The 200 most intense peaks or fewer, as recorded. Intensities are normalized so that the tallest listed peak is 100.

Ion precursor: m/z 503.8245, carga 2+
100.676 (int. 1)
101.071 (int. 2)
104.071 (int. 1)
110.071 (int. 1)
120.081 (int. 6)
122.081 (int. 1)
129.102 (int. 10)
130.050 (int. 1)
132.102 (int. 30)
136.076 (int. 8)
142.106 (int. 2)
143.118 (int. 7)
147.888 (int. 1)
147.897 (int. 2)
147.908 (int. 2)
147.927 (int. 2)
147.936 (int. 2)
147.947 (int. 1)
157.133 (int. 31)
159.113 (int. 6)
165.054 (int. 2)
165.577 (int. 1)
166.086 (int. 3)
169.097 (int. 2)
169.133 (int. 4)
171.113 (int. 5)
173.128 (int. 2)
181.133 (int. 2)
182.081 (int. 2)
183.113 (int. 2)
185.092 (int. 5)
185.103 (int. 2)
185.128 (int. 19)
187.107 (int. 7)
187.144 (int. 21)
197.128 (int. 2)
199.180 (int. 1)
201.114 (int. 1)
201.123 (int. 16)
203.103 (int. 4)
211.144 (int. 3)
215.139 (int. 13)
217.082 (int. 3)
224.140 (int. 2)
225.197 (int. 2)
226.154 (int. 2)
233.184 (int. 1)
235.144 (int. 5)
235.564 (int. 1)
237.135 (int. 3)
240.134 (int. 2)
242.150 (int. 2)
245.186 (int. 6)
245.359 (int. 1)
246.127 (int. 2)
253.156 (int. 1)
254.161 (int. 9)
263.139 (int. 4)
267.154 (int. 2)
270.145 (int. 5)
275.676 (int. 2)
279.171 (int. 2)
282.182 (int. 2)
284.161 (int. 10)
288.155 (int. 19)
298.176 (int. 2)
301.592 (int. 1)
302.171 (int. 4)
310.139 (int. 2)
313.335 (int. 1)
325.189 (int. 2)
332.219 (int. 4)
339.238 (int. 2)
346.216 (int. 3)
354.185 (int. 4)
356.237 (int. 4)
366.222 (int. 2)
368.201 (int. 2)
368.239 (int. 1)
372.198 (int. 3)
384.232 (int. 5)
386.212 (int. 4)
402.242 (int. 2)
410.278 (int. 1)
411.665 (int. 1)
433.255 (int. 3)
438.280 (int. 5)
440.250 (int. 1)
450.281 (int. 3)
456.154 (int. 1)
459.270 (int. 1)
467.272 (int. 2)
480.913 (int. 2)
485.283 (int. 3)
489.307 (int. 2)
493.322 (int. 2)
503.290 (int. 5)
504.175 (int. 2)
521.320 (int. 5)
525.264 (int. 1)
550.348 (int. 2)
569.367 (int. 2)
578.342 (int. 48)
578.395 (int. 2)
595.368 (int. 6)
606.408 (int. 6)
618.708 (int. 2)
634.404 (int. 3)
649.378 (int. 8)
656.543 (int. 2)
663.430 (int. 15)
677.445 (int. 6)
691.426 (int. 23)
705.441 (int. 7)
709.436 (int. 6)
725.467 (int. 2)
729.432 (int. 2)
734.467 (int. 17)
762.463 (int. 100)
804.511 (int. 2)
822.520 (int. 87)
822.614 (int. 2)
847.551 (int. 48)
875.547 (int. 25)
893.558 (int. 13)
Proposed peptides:
* IAPRPVAGLL	0.99
Modifications: none
Calculated monoisotopic mass: 1005.6335 Da
Precursor error: +0.9 ppm
Explained intensity: 59%
Protein's organism: Caenorhabditis elegans
Fragment ions: 132.10 = y1, 143.12 = VA-CO internal, 157.13 = a2, 169.10 = AP internal, 169.13 = PV-CO internal, 171.11 = VA internal, 185.13 = b2, 197.13 = PV internal, 242.15 = AGL internal, 245.19 = y2, 254.16 = PR internal, 282.18 = b3, 325.19 = PVAG internal, 438.28 = b4, 450.28 = PRPV internal, 521.32 = PRPVA internal, 569.37 = y6, 578.34 = PRPVAG internal, 606.41 = a6, 634.40 = b6, 677.45 = a7, 705.44 = b7, 725.47 = y7, 734.47 = a8, 762.46 = b8, 822.52 = y8, 847.55 = a9, 875.55 = b9, 893.56 = y9

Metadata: Biological source: Caenorhabditis elegans. Experimental condition: strain: syp-4::ha(ie29); gfp::cosa-1(meIs8); genotype: HA-tagged SYP-4, GFP-tagged COSA-1; material: meiotic nuclei from germline; time: young adult (48 hours after L1); medium: peptone-enriched nematode growth medium with E. coli OP50; treatment: bait: anti-HA antibody (SYP-4::HA); extract: anti-HA immunoprecipitation, in-gel digestion. The proteins had been digested by chymotrypsin.